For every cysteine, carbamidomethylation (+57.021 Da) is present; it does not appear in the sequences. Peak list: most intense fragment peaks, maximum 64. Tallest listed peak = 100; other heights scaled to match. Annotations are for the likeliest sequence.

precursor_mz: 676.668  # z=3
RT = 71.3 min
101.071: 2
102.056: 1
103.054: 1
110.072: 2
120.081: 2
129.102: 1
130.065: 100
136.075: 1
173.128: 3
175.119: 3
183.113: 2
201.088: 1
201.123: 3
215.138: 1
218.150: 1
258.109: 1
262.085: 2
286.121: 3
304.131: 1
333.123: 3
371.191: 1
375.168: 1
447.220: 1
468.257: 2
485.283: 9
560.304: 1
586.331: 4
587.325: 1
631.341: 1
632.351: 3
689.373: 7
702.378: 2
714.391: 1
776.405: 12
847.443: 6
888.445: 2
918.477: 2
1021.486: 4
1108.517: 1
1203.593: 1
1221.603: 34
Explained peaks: imm. Q at 101.071; imm. E at 102.056; y1-H2O at 129.102; y2-NH3 at 201.123; a2 at 215.138; y2 at 218.150; b4 at 371.191; y4 at 447.220; y5 at 560.304; y6 at 631.341; y7 at 702.378; y9 at 888.445
Peptide: LEGAIAEAEQQGEAALNDAK
P(correct): 90%
PTMs: none; Molecular formula: C84H138N24O34; Bonds covered: 7 of 19; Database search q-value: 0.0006

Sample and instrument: The sample was taken from Arabidopsis thaliana. Immunoprecipitated proteins on beads denatured in GdmCl, filter-aided trypsin digestion, C18 StageTip desalting; nanoLC C18 90 min gradient, Orbitrap data-dependent top-20 HCD MS/MS. Digestion enzyme: trypsin. Spectra were recorded on Q Exactive HF-X using HCD fragmentation.